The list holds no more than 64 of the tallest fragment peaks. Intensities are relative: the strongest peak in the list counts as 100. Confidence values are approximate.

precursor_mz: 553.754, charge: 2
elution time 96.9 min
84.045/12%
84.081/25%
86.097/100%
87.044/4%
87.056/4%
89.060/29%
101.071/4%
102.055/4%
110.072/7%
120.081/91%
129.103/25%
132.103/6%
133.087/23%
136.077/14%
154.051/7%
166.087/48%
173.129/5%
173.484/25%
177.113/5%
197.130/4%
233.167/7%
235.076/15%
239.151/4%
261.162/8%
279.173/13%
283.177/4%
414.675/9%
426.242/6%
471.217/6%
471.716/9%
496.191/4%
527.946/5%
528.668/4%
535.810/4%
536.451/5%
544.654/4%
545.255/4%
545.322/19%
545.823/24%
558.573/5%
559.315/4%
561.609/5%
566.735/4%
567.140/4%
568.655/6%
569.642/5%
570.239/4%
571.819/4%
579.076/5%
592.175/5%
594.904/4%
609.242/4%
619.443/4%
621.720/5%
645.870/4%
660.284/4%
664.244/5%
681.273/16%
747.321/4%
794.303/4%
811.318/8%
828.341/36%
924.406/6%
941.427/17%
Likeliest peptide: SM(ox)FNGQFLF
Confidence: 0.99
Other contenders: none
Matched intensity: 51% | Bond coverage: 5 of 8 | Protein match: Myelin expression factor 2 (MYEF2, Q9P2K5) | Location: 291-299 | Order taken from the database: S1-M2, F3-N4, G5-Q6
Assignments: y1 = 166.087, y2 = 279.173, y3 = 426.242, b2 = 235.076, b4 = 496.191, b6 = 681.273, b7 = 828.341, b8 = 941.427, y2-H2O = 261.162, b6-NH3 = 664.244, b7-NH3 = 811.318, b8-NH3 = 924.406, Imm-Q-NH3 = 84.045, Imm-L/I = 86.097, Imm-N = 87.056, Imm-Q = 101.071, Imm-F = 120.081

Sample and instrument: Source species: Homo sapiens. The sample: run type: fraction series; strain: SK-N-MC expressing HLA-A*02:01; material: cells; health: Ewing sarcoma; treatment: interferon gamma; dose: 100 IU/mL; time: 24 h; extract: HLA class I peptides (bb7.2 immunoprecipitation); fraction: 3. Proteolytic digestion was not part of the sample preparation. Fragmentation was carried out by HCD, with Orbitrap Fusion as the instrument.